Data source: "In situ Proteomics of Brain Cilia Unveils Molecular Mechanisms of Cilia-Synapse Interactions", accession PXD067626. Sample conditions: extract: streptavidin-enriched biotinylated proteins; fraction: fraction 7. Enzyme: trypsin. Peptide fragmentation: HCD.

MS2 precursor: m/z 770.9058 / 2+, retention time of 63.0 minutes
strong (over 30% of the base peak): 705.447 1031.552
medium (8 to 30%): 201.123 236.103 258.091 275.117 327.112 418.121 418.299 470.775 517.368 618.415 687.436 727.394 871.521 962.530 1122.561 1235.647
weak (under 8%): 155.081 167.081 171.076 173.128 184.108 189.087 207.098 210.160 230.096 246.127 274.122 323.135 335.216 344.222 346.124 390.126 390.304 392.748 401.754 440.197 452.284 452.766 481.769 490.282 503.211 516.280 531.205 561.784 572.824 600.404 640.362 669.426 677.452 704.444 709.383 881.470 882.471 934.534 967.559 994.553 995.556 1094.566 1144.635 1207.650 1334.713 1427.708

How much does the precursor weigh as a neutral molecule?
By the relation M = (m/z − 1.00728) × 2, M is 1539.797 Da.

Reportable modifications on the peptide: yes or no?
Yes, as follows: a TMTpro tag on the N-terminus, carbamidomethylation on C6 and carbamidomethylation on C7.

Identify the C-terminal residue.
Serine (S)

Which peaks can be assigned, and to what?
- 207.10: y2 +TS
- 418.30: b1 +(+304.21)-L
- 517.37: b2 +V
- 618.42: b3 +T
- 705.45: b4 +S
- 962.53: b6 +PC(+57.02)
- 1122.56: b7 +C(+57.02)
- 1235.65: b8 +I
- 1334.71: b9 +V
- 189.09: y2-18
- 600.40: b3-18
- 687.44: b4-18
- 390.30: a1
- 677.45: a4
- 934.53: a6
- 1094.57: a7
- 1207.65: a8
- 173.13: int. VT-28
- 201.12: int. VT
- 230.10: int. PC(+57.02)-28
- 246.13: int. C(+57.02)I-28
- 258.09: int. PC(+57.02)
- 274.12: int. C(+57.02)I
- 418.12: int. PC(+57.02)C(+57.02)
- 531.21: int. PC(+57.02)C(+57.02)I

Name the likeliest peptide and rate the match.
(+304.21)-LVTSPC(+57.02)C(+57.02)IVTS
Chance of being right: 0.99

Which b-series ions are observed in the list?
b1, b2, b3, b4, b6, b7, b8 and b9.

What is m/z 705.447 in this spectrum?
The peak at m/z 705.447 is assigned to b4, which represents the first 4 residues (LVTS), charge 1+.